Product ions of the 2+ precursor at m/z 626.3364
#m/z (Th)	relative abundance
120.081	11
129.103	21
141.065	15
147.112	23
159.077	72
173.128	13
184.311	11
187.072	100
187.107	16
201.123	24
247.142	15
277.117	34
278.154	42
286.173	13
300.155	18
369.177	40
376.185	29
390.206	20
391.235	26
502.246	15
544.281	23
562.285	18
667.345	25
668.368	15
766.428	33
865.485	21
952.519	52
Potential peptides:
- DALSVVFEIMK | 99%
Chemical formula: C57H94N12O17S
Calculated mass: 1250.6581 Da
Mass error: +0.1 ppm
Matched intensity: 81%
Taxon: Rattus norvegicus
Neutral mass: 1250.658 Da
Ion assignments:
147.112 → y1 +K
278.154 → y2 +M
391.235 → y3 +I
667.345 → y5 +FE
865.485 → y7 +VV
952.519 → y8 +S
187.072 → b2 +DA
300.155 → b3 +L
129.103 → y1-H2O
369.177 → b4-H2O
159.077 → a2
173.128 → internal LS-CO
187.107 → internal SV
201.123 → internal LS
247.142 → internal VF
277.117 → internal FE
376.185 → internal VFE
390.206 → internal FEI
120.081 → immonium F

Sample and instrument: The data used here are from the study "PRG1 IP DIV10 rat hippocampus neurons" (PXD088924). organism=Rattus norvegicus. The peptides result from digestion with trypsin. The peptides were measured on Q Exactive HF-X. Charge deconvolution was applied to those fragments whose charge was readable.